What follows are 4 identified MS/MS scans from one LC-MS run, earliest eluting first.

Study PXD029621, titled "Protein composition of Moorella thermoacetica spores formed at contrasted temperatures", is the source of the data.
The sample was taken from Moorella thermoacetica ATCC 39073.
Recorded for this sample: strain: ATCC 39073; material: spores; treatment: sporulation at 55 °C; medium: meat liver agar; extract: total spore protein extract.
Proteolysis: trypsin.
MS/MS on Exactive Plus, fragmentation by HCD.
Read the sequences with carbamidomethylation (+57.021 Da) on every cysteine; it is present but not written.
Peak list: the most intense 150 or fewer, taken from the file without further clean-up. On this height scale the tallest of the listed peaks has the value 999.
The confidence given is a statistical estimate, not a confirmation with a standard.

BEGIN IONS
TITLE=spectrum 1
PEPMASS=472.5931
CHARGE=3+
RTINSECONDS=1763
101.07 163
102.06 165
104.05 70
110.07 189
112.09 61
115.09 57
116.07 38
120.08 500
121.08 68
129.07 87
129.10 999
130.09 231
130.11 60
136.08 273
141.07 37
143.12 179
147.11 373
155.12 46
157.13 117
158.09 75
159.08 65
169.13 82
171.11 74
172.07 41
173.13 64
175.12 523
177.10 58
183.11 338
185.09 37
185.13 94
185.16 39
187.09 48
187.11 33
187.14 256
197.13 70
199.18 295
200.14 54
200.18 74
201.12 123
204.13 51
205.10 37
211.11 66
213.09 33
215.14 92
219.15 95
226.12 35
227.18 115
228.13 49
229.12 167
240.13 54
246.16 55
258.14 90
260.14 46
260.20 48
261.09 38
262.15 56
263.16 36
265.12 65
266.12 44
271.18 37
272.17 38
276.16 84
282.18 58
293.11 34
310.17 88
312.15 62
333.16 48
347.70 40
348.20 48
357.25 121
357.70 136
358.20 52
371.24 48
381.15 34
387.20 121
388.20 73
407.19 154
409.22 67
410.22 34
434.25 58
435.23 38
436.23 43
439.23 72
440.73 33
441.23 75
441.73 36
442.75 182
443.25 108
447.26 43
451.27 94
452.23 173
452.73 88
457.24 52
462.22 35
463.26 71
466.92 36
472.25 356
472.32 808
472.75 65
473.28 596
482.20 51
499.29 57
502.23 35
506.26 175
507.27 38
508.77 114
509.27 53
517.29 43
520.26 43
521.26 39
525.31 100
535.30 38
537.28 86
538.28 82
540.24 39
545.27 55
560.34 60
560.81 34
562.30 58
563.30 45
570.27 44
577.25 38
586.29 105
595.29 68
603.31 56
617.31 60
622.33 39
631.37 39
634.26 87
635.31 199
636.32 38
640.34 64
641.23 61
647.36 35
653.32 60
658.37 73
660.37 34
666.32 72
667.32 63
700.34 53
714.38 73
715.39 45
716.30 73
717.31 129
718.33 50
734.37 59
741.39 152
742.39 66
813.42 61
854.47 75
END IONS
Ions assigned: 101.07 = immonium Q, 110.07 = immonium H, 120.08 = immonium F, 121.08 = immonium F isotope, 129.10 = y_1-H2O, 130.09 = y_1-NH3, 130.11 = y_1-H2O isotope, 147.11 = y_1, 260.20 = y_2, 263.16 = y_4 2+, 466.92 = prec-NH3 3+, 525.31 = y_4, 545.27 = b_5-NH3, 562.30 = b_5, 563.30 = b_5 isotope, 622.33 = y_5-H2O, 640.34 = y_5, 741.39 = y_6, 742.39 = y_6 isotope, 854.47 = y_7
Best match: KTGFQITDHQLK - confident
Modified residues: none | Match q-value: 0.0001 | Precursor neutral mass: 1414.757 Da | Order not shown by the fragments: K1-Q5, H9-Q10

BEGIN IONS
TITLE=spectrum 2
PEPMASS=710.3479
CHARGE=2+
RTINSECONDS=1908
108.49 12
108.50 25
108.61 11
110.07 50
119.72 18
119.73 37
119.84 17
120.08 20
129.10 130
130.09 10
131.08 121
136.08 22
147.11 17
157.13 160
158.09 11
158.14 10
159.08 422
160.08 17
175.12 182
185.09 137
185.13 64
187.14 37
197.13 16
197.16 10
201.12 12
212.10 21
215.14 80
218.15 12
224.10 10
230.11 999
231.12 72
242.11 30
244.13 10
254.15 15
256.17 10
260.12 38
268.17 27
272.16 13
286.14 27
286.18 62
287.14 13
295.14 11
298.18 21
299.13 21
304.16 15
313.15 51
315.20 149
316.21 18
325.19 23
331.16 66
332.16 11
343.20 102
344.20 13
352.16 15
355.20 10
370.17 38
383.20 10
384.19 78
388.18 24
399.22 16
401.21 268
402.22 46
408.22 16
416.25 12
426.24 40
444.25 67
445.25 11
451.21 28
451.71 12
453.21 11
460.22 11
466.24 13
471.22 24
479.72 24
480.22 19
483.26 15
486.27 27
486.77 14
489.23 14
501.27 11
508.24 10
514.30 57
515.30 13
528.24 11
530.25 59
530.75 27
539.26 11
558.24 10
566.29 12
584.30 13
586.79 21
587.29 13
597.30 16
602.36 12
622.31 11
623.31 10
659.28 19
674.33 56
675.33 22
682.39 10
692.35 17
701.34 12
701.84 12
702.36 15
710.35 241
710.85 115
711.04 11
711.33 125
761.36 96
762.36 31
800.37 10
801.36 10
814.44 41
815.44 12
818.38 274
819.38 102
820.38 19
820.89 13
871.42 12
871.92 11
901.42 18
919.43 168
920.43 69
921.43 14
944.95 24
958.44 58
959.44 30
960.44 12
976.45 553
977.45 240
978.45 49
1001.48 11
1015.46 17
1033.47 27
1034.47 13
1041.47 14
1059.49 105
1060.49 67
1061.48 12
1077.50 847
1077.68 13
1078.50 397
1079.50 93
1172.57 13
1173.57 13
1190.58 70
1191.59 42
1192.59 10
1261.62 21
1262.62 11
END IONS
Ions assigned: 131.08 = a_2, 157.13 = internal AI-CO, 158.09 = y_1-NH3, 158.14 = internal AI-CO isotope, 159.08 = b_2, 160.08 = b_2 isotope, 175.12 = y_1, 185.13 = internal AI, 187.14 = internal IT-CO, 197.13 = internal IT-H2O, 212.10 = b_3-H2O, 215.14 = internal IT, 230.11 = b_3, 231.12 = b_3 isotope, 242.11 = internal TGT-H2O, 254.15 = internal ITG-H2O, 256.17 = internal AAI, 260.12 = internal TGT, 268.17 = internal AIT-H2O, 272.16 = internal ITG, 286.18 = internal AIT, 287.14 = y_2-NH3, 304.16 = y_2, 315.20 = a_4, 316.21 = a_4 isotope, 325.19 = b_4-H2O, 343.20 = b_4, 344.20 = b_4 isotope, 383.20 = y_3-H2O, 384.19 = y_3-NH3, 401.21 = y_3, 402.22 = y_3 isotope, 416.25 = a_5, 426.24 = b_5-H2O, 444.25 = b_5, 445.25 = b_5 isotope, 451.21 = y_8-H2O 2+, 451.71 = y_8-H2O 2+ isotope, 460.22 = y_8 2+, 479.72 = y_9-H2O 2+, 480.22 = y_9-H2O 2+ isotope, 483.26 = b_6-H2O, 501.27 = b_6, 514.30 = y_4, 515.30 = y_4 isotope, 530.25 = y_10-H2O 2+, 530.75 = y_10-H2O 2+ isotope, 539.26 = y_10 2+, 584.30 = b_7-H2O, 586.79 = y_11-H2O 2+, 587.29 = y_11-H2O 2+ isotope, 622.31 = y_12-H2O 2+, 674.33 = y_5, 675.33 = y_5 isotope, 701.34 = prec-H2O 2+, 701.84 = prec-NH3 2+, 710.35 = prec 2+, 710.85 = prec 2+ isotope, 761.36 = y_6, 762.36 = y_6 isotope, 800.37 = y_7-H2O, 801.36 = y_7-NH3, 818.38 = y_7, 819.38 = y_7 isotope, 820.38 = y_7 2nd isotope, 901.42 = y_8-H2O, 919.43 = y_8, 920.43 = y_8 isotope, 921.43 = y_8 2nd isotope, 958.44 = y_9-H2O, 959.44 = y_9-H2O isotope, 960.44 = y_9-H2O 2nd isotope, 976.45 = y_9, 977.45 = y_9 isotope, 978.45 = y_9 2nd isotope, 1059.49 = y_10-H2O, 1060.49 = y_10-H2O isotope, 1061.48 = y_10-H2O 2nd isotope, 1077.50 = y_10, 1078.50 = y_10 isotope, 1079.50 = y_10 2nd isotope, 1172.57 = y_11-H2O, 1173.57 = y_11-H2O isotope, 1190.58 = y_11, 1191.59 = y_11 isotope, 1192.59 = y_11 2nd isotope, 1261.62 = y_12, 1262.62 = y_12 isotope
Best match: SAAITGTGSCLPER - confident
Modified residues: only the fixed ones | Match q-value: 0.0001 | Source protein: Beta-ketoacyl-[acyl-carrier-protein] synthase III (fabH, Q2RJX8) | Position in protein: 7-20 | Precursor neutral mass: 1418.681 Da | Order not shown by the fragments: S1-A2

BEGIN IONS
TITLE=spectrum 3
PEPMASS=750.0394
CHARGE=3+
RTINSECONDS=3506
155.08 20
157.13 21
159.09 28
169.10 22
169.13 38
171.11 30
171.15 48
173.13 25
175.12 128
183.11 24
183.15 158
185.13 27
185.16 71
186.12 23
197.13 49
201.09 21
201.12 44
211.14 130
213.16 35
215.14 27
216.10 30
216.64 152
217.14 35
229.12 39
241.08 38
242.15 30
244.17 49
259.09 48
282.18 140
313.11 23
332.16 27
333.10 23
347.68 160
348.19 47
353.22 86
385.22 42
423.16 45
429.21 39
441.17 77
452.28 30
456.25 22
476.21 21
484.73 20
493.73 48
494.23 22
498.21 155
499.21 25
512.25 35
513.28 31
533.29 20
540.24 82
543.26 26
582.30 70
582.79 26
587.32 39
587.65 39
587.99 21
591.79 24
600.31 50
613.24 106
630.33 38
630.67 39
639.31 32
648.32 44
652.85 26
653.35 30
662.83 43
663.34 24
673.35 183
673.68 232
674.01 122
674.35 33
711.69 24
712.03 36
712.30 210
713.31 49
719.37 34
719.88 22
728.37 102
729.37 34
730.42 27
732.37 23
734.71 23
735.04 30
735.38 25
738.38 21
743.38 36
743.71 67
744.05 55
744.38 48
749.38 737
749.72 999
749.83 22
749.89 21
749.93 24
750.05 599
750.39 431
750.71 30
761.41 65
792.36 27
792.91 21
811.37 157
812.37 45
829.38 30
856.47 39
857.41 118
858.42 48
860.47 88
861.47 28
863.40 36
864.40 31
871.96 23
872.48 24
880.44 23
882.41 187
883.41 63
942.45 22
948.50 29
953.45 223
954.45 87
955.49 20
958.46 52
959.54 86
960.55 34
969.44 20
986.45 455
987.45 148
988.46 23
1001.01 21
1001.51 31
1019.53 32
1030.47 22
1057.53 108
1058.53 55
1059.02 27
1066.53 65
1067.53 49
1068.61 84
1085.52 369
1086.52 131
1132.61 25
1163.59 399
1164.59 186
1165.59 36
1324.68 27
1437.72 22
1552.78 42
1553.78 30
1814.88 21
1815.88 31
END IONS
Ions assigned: 157.13 = internal LA-CO, 169.13 = internal VP-CO, 171.11 = internal AV, 175.12 = y_1, 183.15 = internal PL-CO, 185.13 = internal LA, 197.13 = internal VP, 201.12 = internal LD-CO, 211.14 = internal PL, 216.10 = internal SQ, 229.12 = internal LD, 241.08 = internal EE-H2O, 242.15 = internal AAV, 259.09 = internal EE, 282.18 = internal PLA, 353.22 = internal PLAA, 385.22 = b_3, 429.21 = b_8 2+, 452.28 = internal PLAAV, 456.25 = b_4, 484.73 = b_9-H2O 2+, 493.73 = b_9 2+, 494.23 = b_9 2+ isotope, 498.21 = y_3, 499.21 = y_3 isotope, 513.28 = b_5, 543.26 = b_10 2+, 582.30 = y_10 2+, 582.79 = y_10 2+ isotope, 591.79 = b_11 2+, 600.31 = b_6, 613.24 = y_4, 712.30 = y_5, 713.31 = y_5 isotope, 719.37 = b_14 2+, 719.88 = b_14 2+ isotope, 728.37 = b_7, 729.37 = b_7 isotope, 811.37 = y_6, 812.37 = y_6 isotope, 857.41 = b_8, 858.42 = b_8 isotope, 882.41 = y_7, 883.41 = y_7 isotope, 953.45 = y_8, 954.45 = y_8 isotope, 958.46 = a_9, 986.45 = b_9, 987.45 = b_9 isotope, 988.46 = b_9 2nd isotope, 1057.53 = a_10, 1058.53 = a_10 isotope, 1066.53 = y_9, 1067.53 = y_9 isotope, 1085.52 = b_10, 1086.52 = b_10 isotope, 1163.59 = y_10, 1164.59 = y_10 isotope, 1165.59 = y_10 2nd isotope, 1437.72 = b_14
Best match: RLDAGSQEEVPLAAVVDYCR - confident
Modified residues: only the fixed ones | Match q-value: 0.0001 | Precursor neutral mass: 2247.096 Da | Order not shown by the fragments: R1-D3, Y18-C19

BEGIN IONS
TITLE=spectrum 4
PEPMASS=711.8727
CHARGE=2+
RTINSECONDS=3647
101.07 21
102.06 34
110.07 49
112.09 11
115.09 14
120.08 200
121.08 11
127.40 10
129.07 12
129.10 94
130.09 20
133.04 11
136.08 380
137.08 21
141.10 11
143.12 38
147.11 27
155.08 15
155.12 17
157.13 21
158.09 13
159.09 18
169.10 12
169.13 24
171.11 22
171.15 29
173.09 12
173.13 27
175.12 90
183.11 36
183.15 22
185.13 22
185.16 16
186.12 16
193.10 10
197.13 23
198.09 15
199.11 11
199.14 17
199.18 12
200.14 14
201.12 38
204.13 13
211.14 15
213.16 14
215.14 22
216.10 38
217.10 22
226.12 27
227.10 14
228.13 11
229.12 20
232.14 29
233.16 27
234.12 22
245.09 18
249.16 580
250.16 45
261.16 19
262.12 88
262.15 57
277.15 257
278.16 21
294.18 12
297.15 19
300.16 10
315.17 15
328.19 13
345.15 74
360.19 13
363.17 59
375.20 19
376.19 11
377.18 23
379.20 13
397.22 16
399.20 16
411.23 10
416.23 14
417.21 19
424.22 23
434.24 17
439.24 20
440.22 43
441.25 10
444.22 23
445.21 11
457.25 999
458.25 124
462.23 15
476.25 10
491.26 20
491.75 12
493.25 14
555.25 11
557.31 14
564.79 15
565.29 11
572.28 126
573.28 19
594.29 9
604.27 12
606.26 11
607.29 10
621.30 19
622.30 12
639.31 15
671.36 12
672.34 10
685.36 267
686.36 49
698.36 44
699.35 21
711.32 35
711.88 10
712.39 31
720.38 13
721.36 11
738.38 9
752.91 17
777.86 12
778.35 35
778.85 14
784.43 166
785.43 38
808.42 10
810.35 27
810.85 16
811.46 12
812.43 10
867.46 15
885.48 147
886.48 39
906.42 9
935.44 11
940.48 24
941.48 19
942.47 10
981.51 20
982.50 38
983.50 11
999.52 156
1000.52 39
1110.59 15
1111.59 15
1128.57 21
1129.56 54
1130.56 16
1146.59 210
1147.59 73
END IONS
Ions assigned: 101.07 = immonium Q, 112.09 = immonium R-NH3, 120.08 = immonium F, 121.08 = immonium F isotope, 136.08 = immonium Y, 137.08 = immonium Y isotope, 158.09 = y_1-NH3, 173.13 = internal TV-CO, 175.12 = y_1, 183.11 = internal TV-H2O, 185.16 = internal VL-CO, 198.09 = internal NT-H2O, 201.12 = internal TV, 213.16 = internal VL, 216.10 = internal NT, 226.12 = internal PQ, 229.12 = internal LD, 232.14 = y_2, 233.16 = internal IF-CO, 234.12 = internal FN-CO, 249.16 = a_2, 250.16 = a_2 isotope, 261.16 = internal IF, 262.12 = internal FN, 277.15 = b_2, 278.16 = b_2 isotope, 297.15 = internal NTV-H2O, 315.17 = internal NTV, 328.19 = internal VLD, 345.15 = internal FNT-H2O, 360.19 = y_3, 363.17 = internal FNT, 375.20 = internal IFN, 424.22 = b_3, 434.24 = y_8-H2O 2+, 439.24 = y_4-H2O, 440.22 = y_4-NH3, 457.25 = y_4, 458.25 = y_4 isotope, 462.23 = internal FNTV, 476.25 = internal IFNT, 491.26 = y_9-H2O 2+, 491.75 = y_9-NH3 2+, 555.25 = y_5-NH3, 564.79 = y_10-H2O 2+, 565.29 = y_10-H2O 2+ isotope, 572.28 = y_5, 573.28 = y_5 isotope, 621.30 = b_5-H2O, 622.30 = b_5-H2O isotope, 639.31 = b_5, 685.36 = y_6, 686.36 = y_6 isotope, 711.88 = prec 2+, 720.38 = b_6-H2O, 721.36 = b_6-NH3, 738.38 = b_6, 784.43 = y_7, 785.43 = y_7 isotope, 867.46 = y_8-H2O, 885.48 = y_8, 886.48 = y_8 isotope, 981.51 = y_9-H2O, 982.50 = y_9-NH3, 983.50 = y_9-NH3 isotope, 999.52 = y_9, 1000.52 = y_9 isotope, 1128.57 = y_10-H2O, 1129.56 = y_10-NH3, 1130.56 = y_10-NH3 isotope, 1146.59 = y_10, 1147.59 = y_10 isotope
Best match: YIFNTVLDPQGR - confident
Modified residues: none | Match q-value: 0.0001 | Precursor neutral mass: 1421.731 Da | Order not shown by the fragments: Y1-I2